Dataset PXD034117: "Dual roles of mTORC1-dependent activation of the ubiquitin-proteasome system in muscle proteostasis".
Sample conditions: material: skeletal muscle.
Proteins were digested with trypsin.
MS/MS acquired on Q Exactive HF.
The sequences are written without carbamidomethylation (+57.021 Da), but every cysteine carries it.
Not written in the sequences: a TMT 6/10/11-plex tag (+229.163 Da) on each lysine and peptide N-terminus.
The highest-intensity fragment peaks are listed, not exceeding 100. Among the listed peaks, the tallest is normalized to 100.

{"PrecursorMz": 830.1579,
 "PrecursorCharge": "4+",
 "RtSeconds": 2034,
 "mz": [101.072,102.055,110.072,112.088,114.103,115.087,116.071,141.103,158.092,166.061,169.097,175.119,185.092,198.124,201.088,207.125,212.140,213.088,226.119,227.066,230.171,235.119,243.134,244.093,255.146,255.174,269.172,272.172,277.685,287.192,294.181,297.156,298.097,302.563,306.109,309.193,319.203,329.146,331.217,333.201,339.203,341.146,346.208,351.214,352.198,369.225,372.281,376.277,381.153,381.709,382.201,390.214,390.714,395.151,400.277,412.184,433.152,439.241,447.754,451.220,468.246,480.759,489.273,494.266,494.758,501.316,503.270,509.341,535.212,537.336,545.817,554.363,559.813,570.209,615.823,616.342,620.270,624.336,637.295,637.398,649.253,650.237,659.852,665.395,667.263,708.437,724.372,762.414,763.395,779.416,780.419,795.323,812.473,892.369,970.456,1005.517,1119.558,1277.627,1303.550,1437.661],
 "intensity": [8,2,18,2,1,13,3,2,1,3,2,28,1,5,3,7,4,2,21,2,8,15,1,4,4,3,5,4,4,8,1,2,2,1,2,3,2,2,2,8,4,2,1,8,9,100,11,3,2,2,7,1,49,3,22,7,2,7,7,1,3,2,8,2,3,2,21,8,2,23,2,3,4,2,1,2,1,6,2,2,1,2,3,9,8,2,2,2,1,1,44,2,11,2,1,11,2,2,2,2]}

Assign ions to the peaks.
175.119 y(1)+ | 272.172 y(2)+ | 369.225 y(3)+ | 1119.558 y(10)+ | 1277.627 y(12)+ | 1437.661 y(13)+ | 287.192 b(1)+ | 400.277 b(2)+ | 537.336 b(3)+ | 269.172 b(3)++ | 665.395 b(4)+ | 333.201 b(4)++ | 780.419 b(5)+ | 390.714 b(5)++ | 439.241 b(6)++ | 503.270 b(7)++ | 559.813 b(8)++ | 624.336 b(9)++ | 659.852 b(10)++ | 724.372 b(11)++ | 158.092 y(1)-NH3+ | 255.146 y(2)-NH3+ | 351.214 y(3)-H2O+ | 352.198 y(3)-NH3+ | 762.414 b(5)-H2O+ | 763.395 b(5)-NH3+ | 381.709 b(5)-H2O++ | 382.201 b(5)-NH3++ | 494.266 b(7)-H2O++ | 494.758 b(7)-NH3++ | 615.823 b(9)-NH3++ | 372.281 a(2)+ | 509.341 a(3)+ | 637.398 a(4)+ | 141.103 AP-CO internal | 169.097 AP internal | 185.092 DP-CO internal | 198.124 PQ-CO internal | 201.088 EA internal | 207.125 PH-CO internal | 213.088 DP internal | 226.119 PQ internal | 235.119 PH internal | 243.134 LE internal | 244.093 QD internal | 297.156 QPA internal | 298.097 HC internal | 329.146 AEAG internal | 339.203 PQL internal | 341.146 QDP internal | 381.153 HQD internal | 395.151 PHC internal | 412.184 PAQD internal | 433.152 CGTN internal | 468.246 PQLE internal | 637.295 PQPAQD internal | 667.263 PHCGTN internal | 101.072 imm(Q) | 102.055 imm(E) | 110.072 imm(H) | 112.088 imm(R-NH3) | 230.171 whole tag

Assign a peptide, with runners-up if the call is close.
GIHQDPQLEAEAGAPHCGTNPQPAQDPPR
Probability: 99%

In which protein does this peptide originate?
LIM and calponin homology domains-containing protein 1 (Limch1, Q3UH68), residues 913 to 941.